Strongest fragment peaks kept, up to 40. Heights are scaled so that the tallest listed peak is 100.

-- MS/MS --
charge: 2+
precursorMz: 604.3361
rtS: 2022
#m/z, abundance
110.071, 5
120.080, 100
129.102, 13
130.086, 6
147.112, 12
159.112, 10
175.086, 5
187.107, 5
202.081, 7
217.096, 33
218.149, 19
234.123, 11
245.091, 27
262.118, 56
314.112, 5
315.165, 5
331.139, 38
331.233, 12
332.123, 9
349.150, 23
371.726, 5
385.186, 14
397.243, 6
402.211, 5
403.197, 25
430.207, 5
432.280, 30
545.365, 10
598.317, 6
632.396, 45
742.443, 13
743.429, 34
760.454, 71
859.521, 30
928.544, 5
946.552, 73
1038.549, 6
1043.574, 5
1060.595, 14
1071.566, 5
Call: FNSVQSITLAK
Estimated confidence: very strong, 99%
Molecular formula: C54H90N14O17; Error: -2.6 ppm; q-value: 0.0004; Observed mass: 1206.658 Da; Residues the ladder does not order: none
Ions assigned:
120.080  F immonium
129.102  y1-H2O
130.086  y1-NH3
147.112  y1
159.112  int. SV-CO
187.107  int. SV
202.081  int. NS
218.149  y2
234.123  a2
245.091  b2-NH3
262.118  b2
315.165  int. SVQ
331.139  b3-H2O
331.233  y3
332.123  b3-NH3
349.150  b3
371.726  y7-H2O^2
430.207  b4-H2O
432.280  y4
545.365  y5
632.396  y6
742.443  y7-H2O
743.429  y7-NH3
760.454  y7
859.521  y8
928.544  y9-H2O
946.552  y9
1043.574  y10-NH3
1060.595  y10

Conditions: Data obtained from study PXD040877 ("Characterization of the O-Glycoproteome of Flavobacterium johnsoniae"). Sample organism: Flavobacterium johnsoniae UW101. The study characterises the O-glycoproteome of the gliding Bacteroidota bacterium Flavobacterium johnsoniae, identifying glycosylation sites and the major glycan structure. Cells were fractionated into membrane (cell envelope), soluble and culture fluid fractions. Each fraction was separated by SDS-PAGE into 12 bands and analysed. Recorded for this sample: strain: UW101; extract: SDS-PAGE gel bands, trypsin digest. Protease used: trypsin. Mass spectrometer used: Orbitrap Fusion Lumos.